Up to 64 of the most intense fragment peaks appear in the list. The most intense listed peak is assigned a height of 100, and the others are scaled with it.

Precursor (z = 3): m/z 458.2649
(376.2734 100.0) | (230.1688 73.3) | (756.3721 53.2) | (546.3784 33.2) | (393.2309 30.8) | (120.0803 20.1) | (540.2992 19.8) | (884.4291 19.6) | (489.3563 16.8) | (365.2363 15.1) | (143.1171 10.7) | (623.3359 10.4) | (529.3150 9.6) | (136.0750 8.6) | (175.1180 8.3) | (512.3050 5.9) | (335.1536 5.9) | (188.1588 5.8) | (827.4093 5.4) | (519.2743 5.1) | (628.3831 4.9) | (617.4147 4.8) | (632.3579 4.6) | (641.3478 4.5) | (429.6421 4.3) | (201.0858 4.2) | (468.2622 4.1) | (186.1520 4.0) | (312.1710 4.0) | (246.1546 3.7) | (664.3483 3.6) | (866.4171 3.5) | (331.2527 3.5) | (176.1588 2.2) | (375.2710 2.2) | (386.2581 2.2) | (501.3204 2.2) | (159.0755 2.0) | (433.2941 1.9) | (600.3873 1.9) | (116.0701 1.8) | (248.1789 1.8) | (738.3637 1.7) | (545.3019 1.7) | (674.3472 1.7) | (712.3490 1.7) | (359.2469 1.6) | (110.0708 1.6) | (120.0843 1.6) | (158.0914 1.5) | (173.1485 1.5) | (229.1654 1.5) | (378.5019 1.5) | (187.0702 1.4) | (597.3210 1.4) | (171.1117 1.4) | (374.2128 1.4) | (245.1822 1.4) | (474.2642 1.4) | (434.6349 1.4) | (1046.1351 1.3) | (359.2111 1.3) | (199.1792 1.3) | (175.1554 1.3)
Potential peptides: {"[+229.1629]-YFTDAGLK[+229.1629]": "confident, 99%"}
PTMs: a TMT 6/10/11-plex tag on the N-terminus and a TMT 6/10/11-plex tag on K8; Molecular formula: C59[13C]8H103N11[15N]2O17; Error: -5.5 ppm; Matched intensity: 80%; Residues the ladder does not order: none
Marked peaks:
  120.0803 immonium F
  136.0750 immonium Y
  143.1171 int(GL-CO)
  159.0755 int(DA-CO)
  171.1117 int(GL)
  187.0702 int(DA)
  230.1688 intact tag
  245.1822 y2++
  359.2469 y1-NH3+
  365.2363 a1+
  376.2734 y1+
  393.2309 b1+
  489.3563 y2+
  512.3050 a2+
  540.2992 b2+
  546.3784 y3+
  600.3873 y4-NH3+
  617.4147 y4+
  623.3359 b3-H2O+
  641.3478 b3+
  738.3637 b4-H2O+
  756.3721 b4+
  827.4093 b5+
  866.4171 b6-H2O+
  884.4291 b6+

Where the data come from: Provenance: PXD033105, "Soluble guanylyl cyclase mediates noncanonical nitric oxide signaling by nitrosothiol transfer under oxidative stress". The study covers Mus musculus and Rattus norvegicus. Peptides were produced with trypsin as the protease. The measurements were made on Q Exactive HF.